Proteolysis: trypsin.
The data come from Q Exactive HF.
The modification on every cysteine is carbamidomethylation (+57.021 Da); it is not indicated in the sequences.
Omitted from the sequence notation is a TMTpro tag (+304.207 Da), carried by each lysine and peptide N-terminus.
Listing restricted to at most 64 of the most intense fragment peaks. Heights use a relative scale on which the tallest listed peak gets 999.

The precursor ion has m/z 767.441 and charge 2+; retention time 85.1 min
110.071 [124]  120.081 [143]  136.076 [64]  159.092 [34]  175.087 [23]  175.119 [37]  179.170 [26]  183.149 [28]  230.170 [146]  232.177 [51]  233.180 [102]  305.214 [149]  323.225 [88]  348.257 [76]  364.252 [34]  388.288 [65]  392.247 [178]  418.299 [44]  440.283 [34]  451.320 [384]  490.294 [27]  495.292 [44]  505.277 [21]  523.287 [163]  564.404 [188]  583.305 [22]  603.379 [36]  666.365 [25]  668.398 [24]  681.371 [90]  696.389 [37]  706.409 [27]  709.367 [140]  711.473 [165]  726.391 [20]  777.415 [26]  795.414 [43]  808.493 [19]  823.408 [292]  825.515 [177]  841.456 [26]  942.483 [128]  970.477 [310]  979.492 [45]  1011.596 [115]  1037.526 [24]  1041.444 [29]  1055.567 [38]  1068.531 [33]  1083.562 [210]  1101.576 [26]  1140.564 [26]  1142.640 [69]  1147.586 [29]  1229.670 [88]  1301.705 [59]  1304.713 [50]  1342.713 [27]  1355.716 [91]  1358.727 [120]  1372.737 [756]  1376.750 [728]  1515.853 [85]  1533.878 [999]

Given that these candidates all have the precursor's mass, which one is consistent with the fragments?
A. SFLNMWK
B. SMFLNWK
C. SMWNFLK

Best fit: C

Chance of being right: 99%
Peak assignments: 120.081 (F immonium) | 159.092 (W immonium) | 305.214 (intact tag) | 364.252 (a1) | 392.247 (b1) | 451.320 (y1) | 495.292 (a2) | 505.277 (b2-H2O) | 523.287 (b2) | 564.404 (y2) | 681.371 (a3) | 709.367 (b3) | 711.473 (y3) | 795.414 (a4) | 808.493 (y4-NH3) | 823.408 (b4) | 825.515 (y4) | 942.483 (a5) | 970.477 (b5) | 1011.596 (y5) | 1055.567 (a6) | 1083.562 (b6) | 1142.640 (y6) | 1533.878 (p)